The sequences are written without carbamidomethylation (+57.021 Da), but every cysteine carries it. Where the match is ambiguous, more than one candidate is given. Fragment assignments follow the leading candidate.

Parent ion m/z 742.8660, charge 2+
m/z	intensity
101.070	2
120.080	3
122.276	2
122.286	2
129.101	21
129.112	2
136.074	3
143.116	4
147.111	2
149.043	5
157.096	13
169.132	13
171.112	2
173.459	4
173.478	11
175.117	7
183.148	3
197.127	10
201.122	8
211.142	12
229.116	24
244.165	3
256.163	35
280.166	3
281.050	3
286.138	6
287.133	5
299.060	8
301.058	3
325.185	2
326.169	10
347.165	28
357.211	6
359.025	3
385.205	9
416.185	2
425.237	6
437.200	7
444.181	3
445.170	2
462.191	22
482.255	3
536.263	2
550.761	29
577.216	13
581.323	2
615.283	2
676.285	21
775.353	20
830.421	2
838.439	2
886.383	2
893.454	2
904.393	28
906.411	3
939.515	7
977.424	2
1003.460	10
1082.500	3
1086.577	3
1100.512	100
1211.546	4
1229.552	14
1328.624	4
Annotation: 175.117 -> y_1, 347.165 -> y_3, 462.191 -> y_4, 577.216 -> y_5, 676.285 -> y_6, 775.353 -> y_7, 904.393 -> y_8, 1003.460 -> y_9, 1100.512 -> y_10, 550.761 -> y_10^2, 1229.552 -> y_11, 615.283 -> y_11^2, 1328.624 -> y_12, 157.096 -> b_2, 256.163 -> b_3, 385.205 -> b_4, 482.255 -> b_5, 581.323 -> b_6, 444.181 -> y_4-H2O, 886.383 -> y_8-H2O, 1082.500 -> y_10-H2O, 1211.546 -> y_11-H2O, 129.101 -> a_2, 357.211 -> a_4, 169.132 -> int PV-CO, 197.127 -> int PV, 201.122 -> int VE-CO, 229.116 -> int VE, 326.169 -> int VEP, 425.237 -> int VVEP, 129.112 -> imm(R)
Likeliest peptide: GVVEPVEVVDN(deam)GDR
Confidence in the match: very high
Could also be: nothing close
PTMs: deamidation on N11
Molecular formula: C62H101N17O25
Calculated monoisotopic mass: 1483.7155 Da
Precursor mass error: +1.3 ppm
Matched intensity: 79%
Backbone bonds with an ion: 11 of 13
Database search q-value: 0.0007

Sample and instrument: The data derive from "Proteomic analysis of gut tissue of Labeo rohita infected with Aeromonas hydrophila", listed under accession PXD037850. The sample analysed here came from Labeo rohita. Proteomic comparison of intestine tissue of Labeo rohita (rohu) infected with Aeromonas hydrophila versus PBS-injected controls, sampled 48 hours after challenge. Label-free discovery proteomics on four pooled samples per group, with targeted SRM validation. Experimental condition: material: intestine tissue; treatment: vehicle (PBS injection); time: 48 hours post infection. The enzyme used for digestion was trypsin. Peptides were fragmented with HCD and the spectra were recorded on Orbitrap Fusion.